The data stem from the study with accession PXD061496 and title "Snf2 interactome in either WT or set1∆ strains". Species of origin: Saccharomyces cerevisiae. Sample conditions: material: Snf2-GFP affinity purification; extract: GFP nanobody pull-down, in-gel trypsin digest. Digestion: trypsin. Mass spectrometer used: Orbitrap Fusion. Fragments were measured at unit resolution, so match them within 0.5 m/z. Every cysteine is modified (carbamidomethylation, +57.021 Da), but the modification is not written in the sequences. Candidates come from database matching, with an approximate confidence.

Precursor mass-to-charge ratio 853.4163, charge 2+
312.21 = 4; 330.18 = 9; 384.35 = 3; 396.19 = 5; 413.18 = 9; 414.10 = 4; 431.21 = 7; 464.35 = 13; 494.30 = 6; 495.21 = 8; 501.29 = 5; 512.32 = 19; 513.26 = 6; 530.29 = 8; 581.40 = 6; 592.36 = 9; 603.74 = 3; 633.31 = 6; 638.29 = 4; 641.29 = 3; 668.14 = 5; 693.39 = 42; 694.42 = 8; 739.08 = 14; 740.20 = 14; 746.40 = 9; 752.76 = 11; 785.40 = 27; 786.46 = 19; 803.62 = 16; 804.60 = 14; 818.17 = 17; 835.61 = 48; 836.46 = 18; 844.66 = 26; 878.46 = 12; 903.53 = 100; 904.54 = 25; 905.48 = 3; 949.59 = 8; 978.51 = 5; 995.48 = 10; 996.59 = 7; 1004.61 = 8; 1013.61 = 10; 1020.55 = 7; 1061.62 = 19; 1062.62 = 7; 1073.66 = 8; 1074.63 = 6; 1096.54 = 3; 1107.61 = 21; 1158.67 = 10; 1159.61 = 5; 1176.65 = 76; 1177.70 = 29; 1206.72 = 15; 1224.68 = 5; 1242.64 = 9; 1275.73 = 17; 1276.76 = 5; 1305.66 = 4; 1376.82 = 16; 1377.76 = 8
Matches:
* NSQTVS(fo)GTPITQTESK (probable)
Precursor error: +0.8 ppm; Intensity explained: 61%; Protein: Transcription regulatory protein SNF2 (SNF2, P22082); Position in protein: 376-391; Species: Saccharomyces cerevisiae; Stretches of unproven order: N1-Q3, P9-I10, T13-K16
Matched peaks: 903.53 [y8]; 1176.65 [y11]; 693.39 [y6]; 1177.70 [y11+i]; 785.40 [b8-H2O]; 844.66 [parent-H2O²⁺]; 904.54 [y8+i]; 1061.62 [y10]; 512.32 [b5-H2O]; 1275.73 [y12]; 1376.82 [y13]; 464.35 [y4]; 1013.61 [b10]; 1158.67 [y11-H2O]; 995.48 [b10-H2O]; 1242.64 [b12]; 330.18 [b3]; 413.18 [b4-H2O]; 592.36 [y5]; 530.29 [b5]; 694.42 [y6+i]; 1004.61 [y9]; 1377.76 [y13+i]; 431.21 [b4]; 1062.62 [y10+i]; 1224.68 [b12-H2O]; 1276.76 [y12+i]; 312.21 [b3-H2O]; 1096.54 [b11-H2O]